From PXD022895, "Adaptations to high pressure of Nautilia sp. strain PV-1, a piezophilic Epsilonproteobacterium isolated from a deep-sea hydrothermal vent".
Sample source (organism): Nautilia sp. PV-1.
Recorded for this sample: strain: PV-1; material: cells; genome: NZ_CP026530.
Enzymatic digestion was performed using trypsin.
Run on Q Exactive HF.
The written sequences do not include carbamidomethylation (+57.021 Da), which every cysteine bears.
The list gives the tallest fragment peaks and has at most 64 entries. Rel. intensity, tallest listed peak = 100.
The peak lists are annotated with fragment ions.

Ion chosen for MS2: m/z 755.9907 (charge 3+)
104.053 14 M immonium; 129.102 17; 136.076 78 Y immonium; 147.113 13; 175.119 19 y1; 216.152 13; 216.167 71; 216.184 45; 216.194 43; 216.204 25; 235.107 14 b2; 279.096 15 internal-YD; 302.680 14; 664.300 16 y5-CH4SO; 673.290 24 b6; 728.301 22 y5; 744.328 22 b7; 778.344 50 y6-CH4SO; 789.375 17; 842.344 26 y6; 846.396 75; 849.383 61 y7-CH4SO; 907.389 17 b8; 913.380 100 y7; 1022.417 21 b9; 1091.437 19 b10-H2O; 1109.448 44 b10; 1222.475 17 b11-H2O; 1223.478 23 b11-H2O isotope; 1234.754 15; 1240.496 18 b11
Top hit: AYEHTAAYDSMIANYM(ox)NER, 0.99
Molecular formula: C96H140N26O34S2
Calculated mass: 2264.9467 Da
Matched intensity: 64%
Bond coverage: 11 of 18
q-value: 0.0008
Source protein: Bifunctional purine biosynthesis protein PurH (purH, B9L973)
Location: 169-187